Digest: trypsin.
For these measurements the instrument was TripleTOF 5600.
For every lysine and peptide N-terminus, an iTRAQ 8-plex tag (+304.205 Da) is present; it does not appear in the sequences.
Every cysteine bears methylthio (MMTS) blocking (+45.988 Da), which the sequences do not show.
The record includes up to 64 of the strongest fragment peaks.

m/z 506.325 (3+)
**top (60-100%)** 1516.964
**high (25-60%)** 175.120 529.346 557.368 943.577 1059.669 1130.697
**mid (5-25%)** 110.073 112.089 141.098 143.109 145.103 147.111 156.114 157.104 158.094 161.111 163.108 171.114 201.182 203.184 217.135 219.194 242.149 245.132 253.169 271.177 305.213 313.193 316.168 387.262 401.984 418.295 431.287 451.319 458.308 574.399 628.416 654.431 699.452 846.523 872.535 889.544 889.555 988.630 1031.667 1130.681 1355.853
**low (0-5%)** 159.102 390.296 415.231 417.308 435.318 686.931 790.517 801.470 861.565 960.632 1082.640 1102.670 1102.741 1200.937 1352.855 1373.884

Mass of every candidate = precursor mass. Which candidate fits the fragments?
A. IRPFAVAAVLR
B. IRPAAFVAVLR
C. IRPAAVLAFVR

IRPFAVAAVLR, labeled A. In terms of matched b and y ions, the counts are 13 for A, 9 for B and 5 for C.

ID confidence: 99%
Identified fragments:
- y1, 175.120
- y4, 458.308
- y5, 529.346
- y6, 628.416
- y7, 699.452
- y8, 846.523
- y9, 943.577
- b1, 418.295
- b2, 574.399
- b5, 889.555
- b6, 988.630
- b7, 1059.669
- b8, 1130.697
- y1-NH3, 158.094
- y2-NH3, 271.177
- y10-NH3, 1082.640
- b2-NH3, 557.368
- b3-NH3, 654.431
- b5-NH3, 872.535
- a1, 390.296
- a5, 861.565
- a6, 960.632
- a7, 1031.667
- precursor, 1516.964
- int. AV, 171.114
- int. AVA, 242.149
- int. PFA, 316.168
- whole tag, 305.213